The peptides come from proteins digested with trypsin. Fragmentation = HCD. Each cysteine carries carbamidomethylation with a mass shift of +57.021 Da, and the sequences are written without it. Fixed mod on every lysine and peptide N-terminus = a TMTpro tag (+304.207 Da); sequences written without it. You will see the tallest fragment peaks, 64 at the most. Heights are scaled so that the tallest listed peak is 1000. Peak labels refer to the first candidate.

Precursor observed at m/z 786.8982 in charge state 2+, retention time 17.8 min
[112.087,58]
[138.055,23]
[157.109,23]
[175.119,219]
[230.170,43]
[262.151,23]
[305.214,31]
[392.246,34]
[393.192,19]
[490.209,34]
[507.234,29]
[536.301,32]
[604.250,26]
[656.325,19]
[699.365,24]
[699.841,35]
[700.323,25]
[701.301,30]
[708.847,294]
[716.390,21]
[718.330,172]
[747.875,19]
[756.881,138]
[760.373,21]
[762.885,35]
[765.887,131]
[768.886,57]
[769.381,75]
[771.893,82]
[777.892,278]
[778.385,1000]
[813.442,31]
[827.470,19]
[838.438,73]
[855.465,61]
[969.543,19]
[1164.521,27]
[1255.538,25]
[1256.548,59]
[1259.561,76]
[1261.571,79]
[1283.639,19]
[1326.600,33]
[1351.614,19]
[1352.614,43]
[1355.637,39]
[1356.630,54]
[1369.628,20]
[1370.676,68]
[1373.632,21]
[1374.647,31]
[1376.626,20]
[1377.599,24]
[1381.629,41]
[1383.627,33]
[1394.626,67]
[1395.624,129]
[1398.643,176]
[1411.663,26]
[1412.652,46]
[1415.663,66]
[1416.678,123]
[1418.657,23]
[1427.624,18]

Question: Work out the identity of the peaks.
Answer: 175.12 = y1, 262.15 = y2, 393.19 = y3, 507.23 = y4, 718.33 = y6, 392.25 = b1, 536.30 = b3, 699.37 = b4, 855.47 = b5, 656.33 = b9^2, 699.84 = b10^2, 157.11 = y1-H2O, 490.21 = y4-NH3, 604.25 = y5-NH3, 700.32 = y6-H2O, 701.30 = y6-NH3, 1164.52 = y10-NH3, 838.44 = b5-NH3, 827.47 = a5, 777.89 = precursor-H2O^2, 778.39 = precursor-NH3^2, 112.09 = imm(R-NH3), 305.21 = tag ion

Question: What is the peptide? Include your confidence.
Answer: SGSYRPNNMSR
Estimated confidence: confident, 99%